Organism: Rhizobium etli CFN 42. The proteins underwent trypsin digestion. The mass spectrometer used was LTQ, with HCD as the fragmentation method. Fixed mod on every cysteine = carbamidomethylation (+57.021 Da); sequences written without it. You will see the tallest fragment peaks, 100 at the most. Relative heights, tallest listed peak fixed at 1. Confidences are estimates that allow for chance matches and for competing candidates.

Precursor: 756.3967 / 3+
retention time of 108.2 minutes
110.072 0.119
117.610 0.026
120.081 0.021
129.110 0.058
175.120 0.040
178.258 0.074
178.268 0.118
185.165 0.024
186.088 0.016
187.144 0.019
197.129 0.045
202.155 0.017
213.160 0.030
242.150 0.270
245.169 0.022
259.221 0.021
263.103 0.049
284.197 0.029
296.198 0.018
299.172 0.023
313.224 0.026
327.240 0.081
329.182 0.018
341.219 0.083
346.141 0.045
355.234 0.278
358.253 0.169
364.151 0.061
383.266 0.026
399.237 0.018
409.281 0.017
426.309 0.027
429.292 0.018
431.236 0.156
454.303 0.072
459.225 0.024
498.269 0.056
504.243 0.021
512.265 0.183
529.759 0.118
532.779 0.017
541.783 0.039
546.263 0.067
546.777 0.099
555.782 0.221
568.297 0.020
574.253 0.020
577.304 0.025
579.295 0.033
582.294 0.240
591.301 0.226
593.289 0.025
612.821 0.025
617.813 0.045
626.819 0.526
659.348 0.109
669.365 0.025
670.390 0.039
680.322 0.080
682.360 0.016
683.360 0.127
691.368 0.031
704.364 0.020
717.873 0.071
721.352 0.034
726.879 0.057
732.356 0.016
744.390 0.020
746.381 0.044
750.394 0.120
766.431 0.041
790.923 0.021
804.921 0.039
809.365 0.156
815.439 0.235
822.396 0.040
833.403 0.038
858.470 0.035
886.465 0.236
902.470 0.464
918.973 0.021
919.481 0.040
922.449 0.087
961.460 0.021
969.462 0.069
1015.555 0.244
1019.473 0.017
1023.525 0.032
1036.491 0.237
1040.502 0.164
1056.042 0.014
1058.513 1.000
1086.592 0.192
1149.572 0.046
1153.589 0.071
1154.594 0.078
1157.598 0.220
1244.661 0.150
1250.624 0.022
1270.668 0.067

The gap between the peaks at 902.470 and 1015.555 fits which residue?
The residue mass of leucine or isoleucine (L/I) is 113.084, which matches the gap of 113.085.

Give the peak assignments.
110.072 is imm(H), 175.120 is y1, 185.165 is internal VL-CO, 186.088 is internal AGG, 213.160 is internal VL, 329.182 is internal ALSG, 399.237 is b3, 431.236 is y5, 512.265 is b9²⁺, 546.263 is y6, 546.777 is b10-H2O²⁺, 555.782 is b10²⁺, 582.294 is b11-H2O²⁺, 591.301 is b11²⁺, 617.813 is b12-H2O²⁺, 626.819 is b12²⁺, 659.348 is y7, 670.390 is b6, 682.360 is y15-H2O²⁺, 683.360 is b13²⁺, 691.368 is y15²⁺, 704.364 is y22³⁺, 717.873 is b14-H2O²⁺, 726.879 is b14²⁺, 746.381 is b15-H2O²⁺, 750.394 is p-H2O³⁺, 804.921 is b16²⁺, 815.439 is y9, 858.470 is a8, 886.465 is b8, 902.470 is y10, 918.973 is b18²⁺, 919.481 is b18²⁺ M+1, 1015.555 is y11, 1023.525 is b9, 1056.042 is y22²⁺, 1086.592 is y12, 1244.661 is y14

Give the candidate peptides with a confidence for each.
RLESALSEHSAALSGVLDAGGAR
Probability: 0.99
Apparently also in the isolation window: AAVIVPQTLDEAER/2 at m/z 756.40, with 242.150 is b3, 355.234 is b4, 454.303 is b5, 504.243 is y4, 732.356 is y6, 833.403 is y7, 961.460 is y8, 1058.513 is y9, 1270.668 is y11